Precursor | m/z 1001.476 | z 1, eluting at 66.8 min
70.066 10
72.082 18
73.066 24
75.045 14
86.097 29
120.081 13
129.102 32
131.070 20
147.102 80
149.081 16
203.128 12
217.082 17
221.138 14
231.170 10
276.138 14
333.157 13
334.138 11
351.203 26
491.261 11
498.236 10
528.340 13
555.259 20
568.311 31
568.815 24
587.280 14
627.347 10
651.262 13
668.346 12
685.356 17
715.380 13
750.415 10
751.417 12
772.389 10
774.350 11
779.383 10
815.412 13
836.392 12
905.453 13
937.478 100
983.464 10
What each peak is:
- L/I immonium, 86.097
- F immonium, 120.081
- internal GM[Oxidation]K, 333.157
- b3, 334.138
- y3, 351.203
- y5-CH4SO, 491.261
- y4, 498.236
- y5, 555.259
- b6-CH4SO, 587.280
- y6, 668.346
- b7-CH4SO, 715.380
- y7-CH4SO, 751.417
- b7, 779.383
- y7, 815.412
- b8, 836.392
- precursor-CH4SO, 937.478
- precursor-H2O, 983.464
Peptide call: GEFLGM[Oxidation]KGF (0.99)
Modifications: oxidation on M6
Share of listed intensity explained: 43%
Bond coverage: 7 of 8
From protein: Protein YIPF3 (YIPF3, Q9GZM5)
Protein positions: 77-85
Species: Homo sapiens
Measured neutral mass: 1000.469 Da
Residues the ladder does not order: G1-E2

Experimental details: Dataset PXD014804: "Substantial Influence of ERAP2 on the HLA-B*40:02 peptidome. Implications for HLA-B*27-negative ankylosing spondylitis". The sample analysed here came from Homo sapiens. The samples were not digested with a protease. MS2 spectra: HCD, acquired on Q Exactive.